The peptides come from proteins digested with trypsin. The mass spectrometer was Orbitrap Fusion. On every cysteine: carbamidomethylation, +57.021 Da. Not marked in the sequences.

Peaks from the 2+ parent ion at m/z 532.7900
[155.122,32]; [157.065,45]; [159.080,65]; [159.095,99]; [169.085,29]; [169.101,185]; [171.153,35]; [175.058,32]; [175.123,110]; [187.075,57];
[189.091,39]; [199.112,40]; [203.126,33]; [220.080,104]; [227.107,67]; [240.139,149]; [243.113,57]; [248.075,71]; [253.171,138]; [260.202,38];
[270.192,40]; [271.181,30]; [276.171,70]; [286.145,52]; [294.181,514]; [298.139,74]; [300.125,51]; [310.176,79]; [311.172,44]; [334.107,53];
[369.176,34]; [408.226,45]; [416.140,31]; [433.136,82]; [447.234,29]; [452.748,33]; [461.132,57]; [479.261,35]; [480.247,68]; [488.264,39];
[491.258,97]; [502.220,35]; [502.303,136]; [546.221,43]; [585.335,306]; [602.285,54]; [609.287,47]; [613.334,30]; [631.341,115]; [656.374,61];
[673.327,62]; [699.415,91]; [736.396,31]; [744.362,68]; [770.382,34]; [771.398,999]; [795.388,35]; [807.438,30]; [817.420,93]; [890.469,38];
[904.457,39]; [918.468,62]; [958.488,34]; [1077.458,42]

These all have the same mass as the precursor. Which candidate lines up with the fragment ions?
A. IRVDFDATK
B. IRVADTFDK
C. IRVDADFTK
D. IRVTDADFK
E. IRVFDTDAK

D = IRVTDADFK. Ion types: b and y; matched: 4 for A, 4 for B, 4 for C, 9 for D and 3 for E.

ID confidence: 0.99
Fragment ions: 771.398 [b7], 294.181 [y2], 585.335 [b5], 298.139 [y5^2], 276.171 [y2-H2O], 480.247 [y4], 918.468 [b8], 656.374 [b6], 270.192 [b2], 890.469 [a8], 795.388 [y7]